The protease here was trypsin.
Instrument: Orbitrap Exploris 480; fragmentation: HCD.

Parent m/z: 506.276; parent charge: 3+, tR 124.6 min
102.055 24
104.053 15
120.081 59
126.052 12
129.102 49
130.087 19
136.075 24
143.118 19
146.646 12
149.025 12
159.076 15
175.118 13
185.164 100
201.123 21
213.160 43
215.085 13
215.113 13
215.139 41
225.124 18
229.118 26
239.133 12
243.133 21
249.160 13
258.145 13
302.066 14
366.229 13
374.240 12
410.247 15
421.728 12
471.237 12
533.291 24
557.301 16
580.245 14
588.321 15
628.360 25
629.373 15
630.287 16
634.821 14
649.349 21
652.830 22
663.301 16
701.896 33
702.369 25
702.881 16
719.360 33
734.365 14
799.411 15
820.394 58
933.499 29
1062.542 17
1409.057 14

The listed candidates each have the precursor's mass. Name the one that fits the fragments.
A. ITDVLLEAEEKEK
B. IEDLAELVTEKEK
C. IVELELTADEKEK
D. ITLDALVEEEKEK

IVELELTADEKEK, listed as C. How many b and y ions does each candidate match? 3 for A, 4 for B, 9 for C and 3 for D.

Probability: 99%
Identified fragments:
102.055,immonium E
129.102,y1-H2O
130.087,y1-NH3
185.164,a2
213.160,b2
258.145,y2-H2O
533.291,y4
588.321,y10 2+
652.830,y11 2+
702.369,y12 2+
719.360,y6
820.394,y7
933.499,y8
1062.542,y9